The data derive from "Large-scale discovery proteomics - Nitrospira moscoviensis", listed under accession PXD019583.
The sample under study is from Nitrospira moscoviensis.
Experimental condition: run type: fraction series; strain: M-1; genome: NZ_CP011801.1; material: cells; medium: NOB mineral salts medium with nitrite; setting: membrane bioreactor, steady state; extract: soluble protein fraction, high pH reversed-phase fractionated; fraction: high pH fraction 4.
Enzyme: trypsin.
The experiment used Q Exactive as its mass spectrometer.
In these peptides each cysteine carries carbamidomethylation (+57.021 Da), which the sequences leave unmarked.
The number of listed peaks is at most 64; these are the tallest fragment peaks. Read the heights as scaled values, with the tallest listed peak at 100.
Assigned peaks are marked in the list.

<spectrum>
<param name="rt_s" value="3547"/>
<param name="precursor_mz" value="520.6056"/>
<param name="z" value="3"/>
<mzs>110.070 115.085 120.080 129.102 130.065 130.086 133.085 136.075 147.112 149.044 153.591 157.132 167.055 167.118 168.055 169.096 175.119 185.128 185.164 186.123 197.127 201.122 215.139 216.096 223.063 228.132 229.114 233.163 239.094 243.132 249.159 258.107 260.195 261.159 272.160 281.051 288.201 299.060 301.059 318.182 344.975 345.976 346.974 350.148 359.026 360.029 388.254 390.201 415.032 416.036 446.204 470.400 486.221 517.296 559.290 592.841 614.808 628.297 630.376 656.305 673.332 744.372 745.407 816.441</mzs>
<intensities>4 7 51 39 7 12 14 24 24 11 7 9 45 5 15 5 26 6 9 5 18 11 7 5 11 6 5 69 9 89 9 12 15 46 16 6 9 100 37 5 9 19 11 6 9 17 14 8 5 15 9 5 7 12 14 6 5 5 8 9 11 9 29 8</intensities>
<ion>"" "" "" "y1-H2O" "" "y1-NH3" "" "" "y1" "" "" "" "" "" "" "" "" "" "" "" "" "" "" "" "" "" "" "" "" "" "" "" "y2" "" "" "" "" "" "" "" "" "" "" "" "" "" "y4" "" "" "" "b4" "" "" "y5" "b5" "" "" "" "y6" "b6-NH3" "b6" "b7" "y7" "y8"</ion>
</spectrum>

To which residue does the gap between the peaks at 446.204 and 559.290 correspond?
The match is leucine or isoleucine (L/I): gap 113.086, residue mass 113.084.

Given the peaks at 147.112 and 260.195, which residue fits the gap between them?
The match is leucine or isoleucine (L/I): gap 113.083, residue mass 113.084.

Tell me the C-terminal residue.
Lysine, written K.

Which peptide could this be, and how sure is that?
KMADLNAADLEGAIK (99%)

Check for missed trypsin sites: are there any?
Count: 1. Location: after K1.

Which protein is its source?
Large ribosomal subunit protein uL11 (rplK, A0A0K2G9T3), residues 112 to 126.

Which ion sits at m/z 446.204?
The peak at m/z 446.204 comes from b4, that is, the first 4 residues (KMAD), charge 1+.